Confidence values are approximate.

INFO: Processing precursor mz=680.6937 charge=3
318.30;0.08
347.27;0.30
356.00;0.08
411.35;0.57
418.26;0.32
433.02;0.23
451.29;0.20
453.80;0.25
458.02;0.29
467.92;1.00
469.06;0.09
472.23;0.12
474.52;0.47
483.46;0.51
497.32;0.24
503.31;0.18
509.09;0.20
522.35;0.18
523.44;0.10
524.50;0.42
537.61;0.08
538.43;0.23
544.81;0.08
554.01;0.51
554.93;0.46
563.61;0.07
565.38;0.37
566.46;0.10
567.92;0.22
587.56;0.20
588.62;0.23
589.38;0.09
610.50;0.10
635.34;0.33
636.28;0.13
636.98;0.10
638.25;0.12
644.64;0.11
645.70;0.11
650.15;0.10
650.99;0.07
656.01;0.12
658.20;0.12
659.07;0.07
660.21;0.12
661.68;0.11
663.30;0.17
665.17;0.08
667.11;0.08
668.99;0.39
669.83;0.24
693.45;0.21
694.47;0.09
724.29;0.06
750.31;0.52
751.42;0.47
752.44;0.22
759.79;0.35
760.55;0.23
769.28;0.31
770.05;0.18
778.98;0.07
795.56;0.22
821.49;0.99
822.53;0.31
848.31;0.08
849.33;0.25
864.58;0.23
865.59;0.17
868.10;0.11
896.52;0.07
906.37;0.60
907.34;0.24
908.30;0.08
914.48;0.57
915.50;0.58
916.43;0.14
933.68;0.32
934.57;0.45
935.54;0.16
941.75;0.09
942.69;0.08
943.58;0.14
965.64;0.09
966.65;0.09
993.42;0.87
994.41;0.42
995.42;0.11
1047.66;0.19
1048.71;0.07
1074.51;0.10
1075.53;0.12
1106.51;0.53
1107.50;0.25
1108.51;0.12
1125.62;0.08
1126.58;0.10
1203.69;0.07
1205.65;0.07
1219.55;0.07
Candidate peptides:
- (tmtpro)-LFQQILSGVDYC(cam)HR (secure)
Mods: a TMTpro tag on the N-terminus and carbamidomethylation on C12 | Explained intensity: 41% | Bonds covered: 12 of 13 | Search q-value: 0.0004 | Protein match: 5'-AMP-activated protein kinase catalytic subunit alpha-1 (PRKAA1, Q13131) | Protein's organism: Homo sapiens
What each peak is: 821.49 -> b4, 993.42 -> y8, 906.37 -> y7, 1106.51 -> y9, 750.31 -> y5, 554.01 -> y9 2+, 934.57 -> b5, 994.41 -> y8 isotope, 565.38 -> b2, 635.34 -> y4, 418.26 -> b1, 933.68 -> b13 2+, 822.53 -> b4 isotope, 453.80 -> y7 2+, 1107.50 -> y9 isotope, 849.33 -> y6, 497.32 -> y8 2+, 907.34 -> y7 isotope, 567.92 -> b7 2+, 693.45 -> b3, 1047.66 -> b6, 935.54 -> b5 isotope, 636.28 -> y4 isotope, 472.23 -> y3, 610.50 -> y10 2+, 636.98 -> b9-H2O 2+, 566.46 -> b2 isotope, 694.47 -> b3 isotope, 318.30 -> y4 2+, 544.81 -> y9-H2O 2+, 1048.71 -> b6 isotope, 1219.55 -> y10

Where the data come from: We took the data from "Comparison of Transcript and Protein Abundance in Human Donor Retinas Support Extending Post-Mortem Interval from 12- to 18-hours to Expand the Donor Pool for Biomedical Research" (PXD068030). The biological source of the sample is Homo sapiens. Conditions of this sample: material: retina (macular punch inferior to fovea); mixed in multiplex: post-mortem interval 12 h and 18 h, 7 donors; fraction: high pH fraction 34% acetonitrile. The enzyme used for digestion was trypsin. MS instrument: Orbitrap Eclipse | fragmentation: CID. Fragment m/z values are accurate only to about 0.5.